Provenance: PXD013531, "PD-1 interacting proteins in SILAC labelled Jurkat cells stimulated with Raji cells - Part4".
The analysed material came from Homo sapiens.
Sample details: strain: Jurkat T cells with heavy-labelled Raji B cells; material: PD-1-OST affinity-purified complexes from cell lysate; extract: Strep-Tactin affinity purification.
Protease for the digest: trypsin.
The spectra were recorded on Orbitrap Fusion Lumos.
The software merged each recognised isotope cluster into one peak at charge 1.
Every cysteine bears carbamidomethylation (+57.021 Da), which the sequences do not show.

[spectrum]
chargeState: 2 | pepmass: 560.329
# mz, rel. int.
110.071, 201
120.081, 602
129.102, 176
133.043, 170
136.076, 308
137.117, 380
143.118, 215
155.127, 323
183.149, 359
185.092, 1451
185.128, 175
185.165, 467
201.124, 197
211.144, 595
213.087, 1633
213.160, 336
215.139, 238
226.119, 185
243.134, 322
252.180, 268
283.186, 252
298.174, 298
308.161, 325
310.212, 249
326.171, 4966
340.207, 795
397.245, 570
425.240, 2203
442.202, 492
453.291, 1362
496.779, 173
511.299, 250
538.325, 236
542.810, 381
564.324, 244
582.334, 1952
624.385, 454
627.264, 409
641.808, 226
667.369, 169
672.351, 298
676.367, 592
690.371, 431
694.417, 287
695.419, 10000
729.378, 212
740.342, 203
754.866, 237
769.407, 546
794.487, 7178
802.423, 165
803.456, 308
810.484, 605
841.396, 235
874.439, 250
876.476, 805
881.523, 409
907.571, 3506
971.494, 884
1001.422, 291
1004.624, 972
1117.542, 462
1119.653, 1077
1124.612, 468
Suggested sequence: DPLVIELGQK[Label:13C(6)15N(2)]
Assignment confidence: near certain
Chemical formula: C44[13C]6H86N10[15N]2O16
Bond coverage: 9 of 9
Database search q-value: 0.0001
From protein: Peptidyl-prolyl cis-trans isomerase FKBP11 (FKBP11, Q9NYL4)
Organism: Homo sapiens
Annotation:
| m/z | ion |
|---|---|
| 137.117 | y1-18 |
| 155.127 | y1 |
| 183.149 | internal PL-28 |
| 185.092 | a2 |
| 185.165 | internal LV-28 |
| 211.144 | internal PL |
| 213.087 | b2 |
| 213.160 | internal LV |
| 215.139 | internal IE-28 |
| 243.134 | internal IE |
| 283.186 | y2 |
| 298.174 | a3 |
| 308.161 | b3-18 |
| 310.212 | internal PLV |
| 326.171 | b3 |
| 340.207 | y3 |
| 397.245 | a4 |
| 425.240 | b4 |
| 453.291 | y4 |
| 538.325 | b5 |
| 564.324 | y5-18 |
| 582.334 | y5 |
| 667.369 | b6 |
| 695.419 | y6 |
| 794.487 | y7 |
| 907.571 | y8 |
| 1004.624 | y9 |
| 1119.653 | p |